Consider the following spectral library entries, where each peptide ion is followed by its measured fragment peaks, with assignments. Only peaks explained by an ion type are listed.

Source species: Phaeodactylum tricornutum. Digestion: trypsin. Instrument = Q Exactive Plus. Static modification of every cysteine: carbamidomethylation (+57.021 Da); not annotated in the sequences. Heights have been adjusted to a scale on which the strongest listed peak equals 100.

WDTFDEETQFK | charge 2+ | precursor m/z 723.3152
> 101.071/17 <Q immonium>
> 102.055/11 <E immonium>
> 120.081/60 <F immonium>
> 129.102/57 <y_1-H2O>
> 130.086/17 <y_1-NH3>
> 147.112/29 <y_1>
> 159.091/100 <W immonium>
> 212.103/7 <TQ-H2O internal>
> 221.128/20 <TF-CO internal>
> 230.112/13 <TQ internal>
> 249.123/8 <TF internal>
> 274.119/8 <a_2>
> 276.168/6 <y_2-H2O>
> 294.180/21 <y_2>
> 302.113/26 <b_2>
> 364.148/6 <DTF internal>
> 374.121/6 <DEE internal>
> 385.149/6 <b_3-H2O>
> 403.160/12 <b_3>
> 404.228/7 <y_3-H2O>
> 405.213/11 <y_3-NH3>
> 422.237/10 <y_3>
> 523.286/26 <y_4>
> 634.323/7 <y_5-H2O>
> 652.331/13 <y_5>
> 763.355/6 <y_6-H2O>
> 781.370/16 <y_6>
> 896.395/31 <y_7>
> 1043.468/26 <y_8>
> 1144.510/20 <y_9>
> 1259.528/17 <y_10>
Reliability: near certain, 99%